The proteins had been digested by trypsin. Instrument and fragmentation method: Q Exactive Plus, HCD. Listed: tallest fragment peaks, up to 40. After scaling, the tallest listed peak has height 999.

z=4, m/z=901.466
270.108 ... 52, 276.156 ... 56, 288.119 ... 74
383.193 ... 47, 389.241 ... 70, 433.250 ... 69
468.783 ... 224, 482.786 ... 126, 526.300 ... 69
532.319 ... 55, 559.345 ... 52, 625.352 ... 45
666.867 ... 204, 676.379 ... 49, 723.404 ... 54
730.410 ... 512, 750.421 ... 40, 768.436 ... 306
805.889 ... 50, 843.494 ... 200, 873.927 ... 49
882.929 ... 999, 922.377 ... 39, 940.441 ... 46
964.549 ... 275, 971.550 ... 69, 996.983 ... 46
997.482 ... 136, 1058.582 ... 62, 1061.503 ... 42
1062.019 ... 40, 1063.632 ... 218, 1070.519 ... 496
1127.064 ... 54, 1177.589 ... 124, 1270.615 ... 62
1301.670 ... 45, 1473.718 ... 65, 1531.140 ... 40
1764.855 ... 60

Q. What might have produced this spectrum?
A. VANQLKNPVVGETIFIDPGHGDQDSGAIGNGLLEK
Certainty: 99%

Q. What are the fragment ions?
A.
- 882.929: y(18)++
- 730.410: y(7)
- 1070.519: y(21)++
- 768.436: b(7)
- 964.549: b(9)
- 1063.632: b(10)
- 666.867: b(13)-H2O++
- 843.494: y(8)
- 482.786: b(9)++
- 1177.589: y(23)++
- 288.119: int. GET
- 389.241: y(3)
- 433.250: b(8)++
- 971.550: y(10)
- 526.300: b(5)
- 1473.718: y(15)
- 1058.582: y(11)
- 1270.615: y(25)++
- 1764.855: y(18)
- 276.156: y(2)
- 532.319: b(10)++
- 723.404: b(14)-H2O++
- 1127.064: y(22)++
- 559.345: y(5)
- 270.108: int. DPG
- 805.889: y(16)++
- 873.927: y(18)-H2O++
- 383.193: int. IDPG
- 996.983: y(20)++
- 940.441: y(19)++
- 625.352: b(12)++
- 1301.670: y(13)
- 1061.503: y(21)-H2O++
- 750.421: b(7)-H2O
- 1062.019: y(21)-NH3++

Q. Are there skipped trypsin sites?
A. Uncut after K6; total 1.

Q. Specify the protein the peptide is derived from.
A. N-acetylmuramoyl-L-alanine amidase LytC (lytC, Q02114, Bacillus subtilis), residues 309 to 343.